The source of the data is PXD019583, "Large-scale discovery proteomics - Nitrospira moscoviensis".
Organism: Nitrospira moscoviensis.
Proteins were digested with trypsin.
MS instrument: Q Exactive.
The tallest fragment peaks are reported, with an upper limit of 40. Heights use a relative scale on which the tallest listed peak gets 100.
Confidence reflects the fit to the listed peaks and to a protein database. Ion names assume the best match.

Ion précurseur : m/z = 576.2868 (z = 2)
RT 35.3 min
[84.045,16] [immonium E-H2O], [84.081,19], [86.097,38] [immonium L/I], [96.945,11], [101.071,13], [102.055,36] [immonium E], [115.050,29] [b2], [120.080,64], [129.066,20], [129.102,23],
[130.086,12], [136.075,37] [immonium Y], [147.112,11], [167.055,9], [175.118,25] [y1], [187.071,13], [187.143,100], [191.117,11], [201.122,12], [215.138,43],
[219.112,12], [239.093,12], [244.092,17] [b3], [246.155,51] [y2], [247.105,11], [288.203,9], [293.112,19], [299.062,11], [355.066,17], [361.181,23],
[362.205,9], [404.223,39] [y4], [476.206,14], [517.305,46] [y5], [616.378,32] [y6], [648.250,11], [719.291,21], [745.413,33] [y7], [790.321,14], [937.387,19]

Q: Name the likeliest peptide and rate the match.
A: {"GGEYEVIGTAR": 0.99}

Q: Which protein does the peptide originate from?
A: DUF1653 domain-containing protein (NITMOv2_4809, A0A0K2GKM0), residues 13 to 23.

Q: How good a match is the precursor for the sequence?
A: The calculated value is m/z 576.2882, and the resulting error is -2.4 ppm.

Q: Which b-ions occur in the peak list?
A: b2 and b3.

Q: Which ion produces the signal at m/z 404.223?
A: m/z 404.223, ion y4, the last 4 residues (GTAR), charge 1+.